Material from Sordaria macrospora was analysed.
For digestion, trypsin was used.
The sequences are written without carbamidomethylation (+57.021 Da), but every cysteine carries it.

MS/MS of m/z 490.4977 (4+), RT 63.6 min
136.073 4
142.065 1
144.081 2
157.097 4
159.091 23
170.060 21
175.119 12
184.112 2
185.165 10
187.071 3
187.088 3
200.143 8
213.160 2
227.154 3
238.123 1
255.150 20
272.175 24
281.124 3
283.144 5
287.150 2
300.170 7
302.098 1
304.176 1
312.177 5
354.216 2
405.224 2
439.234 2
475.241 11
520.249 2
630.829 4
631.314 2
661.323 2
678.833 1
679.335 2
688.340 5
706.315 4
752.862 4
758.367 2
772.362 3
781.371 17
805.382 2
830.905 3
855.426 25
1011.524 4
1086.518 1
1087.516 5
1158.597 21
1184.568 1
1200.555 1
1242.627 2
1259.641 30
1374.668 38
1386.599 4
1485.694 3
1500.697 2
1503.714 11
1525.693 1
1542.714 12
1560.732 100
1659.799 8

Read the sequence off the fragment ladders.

The 4+ precursor ion, m/z 490.4977, has neutral mass 1957.962 Da.

From a start of water plus a proton (19.018), the y ions read from the C-terminal end:
y1 175.119: +156.101 = R
y2 312.177: +137.058 = H
y3 475.241: +163.064 = Y
y4 661.323: +186.082 = W
y5 758.367: +97.044 = P
y6 855.426: +97.059 = P
y7 1011.524: +156.098 = R
y8 1158.597: +147.073 = F
y9 1259.641: +101.044 = T
y10 1374.668: +115.027 = D
y11 1503.714: +129.046 = E
y12 1560.732: +57.018 = G
y13 1659.799: +99.067 = V
Intact peptide (MH+) less the final y ion: 299.17 = maybe L/I + W; order not shown

Putting the steps together: <299.17>VGEDTFRPPWYHR. This is not a full sequence.

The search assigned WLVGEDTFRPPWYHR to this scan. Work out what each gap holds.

- WL: calculated 299.163, observed 299.17
Total: 1957.959 Da calculated, 1957.962 Da from the precursor.

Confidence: 99%
What each peak is: y1+ (175.119) | y2+ (312.177) | y3+ (475.241) | y3++ (238.123) | y4+ (661.323) | y5+ (758.367) | y6+ (855.426) | y7+ (1011.524) | y8+ (1158.597) | y9+ (1259.641) | y10+ (1374.668) | y11+ (1503.714) | y12+ (1560.732) | y13+ (1659.799) | b2+ (300.170) | y10-H2O++ (678.833) | y11-H2O+ (1485.694) | y12-H2O+ (1542.714) | y12-NH3++ (772.362) | b9-NH3+ (1087.516) | b10-NH3+ (1184.568) | a2+ (272.175) | internal-VG (157.097) | internal-LV-CO (185.165) | internal-GE (187.071) | internal-LV (213.160) | internal-GED (302.098) | internal-FR (304.176) | internal-TFR (405.224) | internal-DTFR (520.249) | W immonium (159.091)